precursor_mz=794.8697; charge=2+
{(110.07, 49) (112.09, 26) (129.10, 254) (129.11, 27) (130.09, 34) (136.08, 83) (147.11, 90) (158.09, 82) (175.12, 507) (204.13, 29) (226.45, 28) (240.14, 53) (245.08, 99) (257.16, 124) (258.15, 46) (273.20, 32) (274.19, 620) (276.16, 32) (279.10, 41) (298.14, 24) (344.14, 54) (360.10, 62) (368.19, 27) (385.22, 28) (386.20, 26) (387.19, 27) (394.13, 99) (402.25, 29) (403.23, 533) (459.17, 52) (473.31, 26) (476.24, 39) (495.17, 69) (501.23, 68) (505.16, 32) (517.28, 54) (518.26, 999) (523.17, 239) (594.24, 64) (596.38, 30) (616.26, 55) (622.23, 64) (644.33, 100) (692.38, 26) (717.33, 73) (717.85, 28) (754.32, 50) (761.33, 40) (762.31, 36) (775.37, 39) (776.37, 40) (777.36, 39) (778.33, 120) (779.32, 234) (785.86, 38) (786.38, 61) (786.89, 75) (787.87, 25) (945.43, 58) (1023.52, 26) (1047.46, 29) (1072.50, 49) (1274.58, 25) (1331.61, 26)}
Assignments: y1-H2O at 129.10; y1-NH3 at 130.09; y1 at 147.11; b2-H2O at 240.14; b2 at 258.15; y2 at 276.16; b3-NH3 at 298.14; y3-H2O at 387.19; y4 at 476.24; y6 at 644.33; p-H2O++ at 785.86; b9 at 945.43; y12 at 1274.58; y13 at 1331.61
Candidate peptides: {"KEGEEAETAPAAEEK": "90%"}
Molecular formula: C65H105N17O29
Theoretical neutral mass: 1587.7264 Da
Mass error: -1.0 ppm
Share of listed intensity explained: 14%
Bond coverage: 6 of 14
Stretches of unproven order: K1-E2, E4-A9, P10-A11, A12-E13

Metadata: The protein sample was treated with trypsin for digestion. Fragmentation: HCD.